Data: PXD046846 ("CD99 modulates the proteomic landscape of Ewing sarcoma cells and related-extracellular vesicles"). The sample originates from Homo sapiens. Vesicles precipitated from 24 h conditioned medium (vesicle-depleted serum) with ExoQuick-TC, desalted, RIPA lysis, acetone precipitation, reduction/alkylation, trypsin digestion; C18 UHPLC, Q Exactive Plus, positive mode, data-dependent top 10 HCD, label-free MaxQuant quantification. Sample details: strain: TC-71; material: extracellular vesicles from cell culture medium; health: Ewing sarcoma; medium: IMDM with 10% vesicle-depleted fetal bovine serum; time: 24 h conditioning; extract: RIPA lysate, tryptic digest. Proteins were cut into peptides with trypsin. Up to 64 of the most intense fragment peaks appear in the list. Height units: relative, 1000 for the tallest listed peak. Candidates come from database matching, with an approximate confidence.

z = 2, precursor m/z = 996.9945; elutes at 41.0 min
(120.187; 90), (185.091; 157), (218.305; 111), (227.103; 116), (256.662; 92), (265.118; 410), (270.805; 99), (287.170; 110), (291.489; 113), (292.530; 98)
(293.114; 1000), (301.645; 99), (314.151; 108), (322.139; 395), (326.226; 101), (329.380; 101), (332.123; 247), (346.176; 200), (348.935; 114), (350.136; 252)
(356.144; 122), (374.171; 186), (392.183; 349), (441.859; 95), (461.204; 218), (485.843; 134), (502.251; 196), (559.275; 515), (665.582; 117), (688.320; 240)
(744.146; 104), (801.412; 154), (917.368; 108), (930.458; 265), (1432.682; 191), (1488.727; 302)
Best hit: EYVLPSFEVQLEPEE(cam)K
Confidence in the match: very low, 20%
Next best: EYVLPSFEVQLEPE(cam)EK (very low, 20%)
Localization is not certain.
Precursor neutral mass: 1991.974 Da
Explained peaks under the best match: y4 559.275 | y5 688.320 | y6 801.412 | y12 1488.727 | b2 293.114 | b3 392.183 | b3-H2O 374.171 | a2 265.118 | internal PS 185.091 | internal EP 227.103 | internal EPE 356.144 | internal PSFE 461.204